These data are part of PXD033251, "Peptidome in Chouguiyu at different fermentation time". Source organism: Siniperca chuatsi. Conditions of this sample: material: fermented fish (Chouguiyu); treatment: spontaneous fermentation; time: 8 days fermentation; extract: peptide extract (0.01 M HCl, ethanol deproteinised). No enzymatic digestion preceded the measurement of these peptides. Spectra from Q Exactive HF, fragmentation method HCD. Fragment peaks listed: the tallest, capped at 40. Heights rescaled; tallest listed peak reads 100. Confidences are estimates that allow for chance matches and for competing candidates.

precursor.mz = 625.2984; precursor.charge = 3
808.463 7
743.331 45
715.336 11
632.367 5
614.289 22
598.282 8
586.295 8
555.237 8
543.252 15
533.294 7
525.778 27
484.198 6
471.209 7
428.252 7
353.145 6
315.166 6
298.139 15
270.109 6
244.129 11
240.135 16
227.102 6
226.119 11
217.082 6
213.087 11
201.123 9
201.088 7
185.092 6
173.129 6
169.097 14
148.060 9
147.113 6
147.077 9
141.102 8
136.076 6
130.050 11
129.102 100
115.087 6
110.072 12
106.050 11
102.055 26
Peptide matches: {"REEQAEPDGTEVADKIS": 0.90}
PTMs: none
Elemental formula: C76H124N22O33
Theoretical neutral mass: 1872.8701 Da
Precursor error: +1.7 ppm
Matched intensity: 37%
Backbone bonds with an ion: 6 of 16
Matched peaks:
| m/z | ion |
|---|---|
| 102.055 | imm E |
| 106.050 | y1 |
| 201.123 | y2-H2O |
| 270.109 | int. PDG |
| 298.139 | int. AEP |
| 315.166 | int. ADK |
| 428.252 | int. ADKI |
| 533.294 | y5 |
| 543.252 | b4 |
| 586.295 | a5 |
| 614.289 | b5 |
| 632.367 | y6 |
| 715.336 | a6 |
| 743.331 | b6 |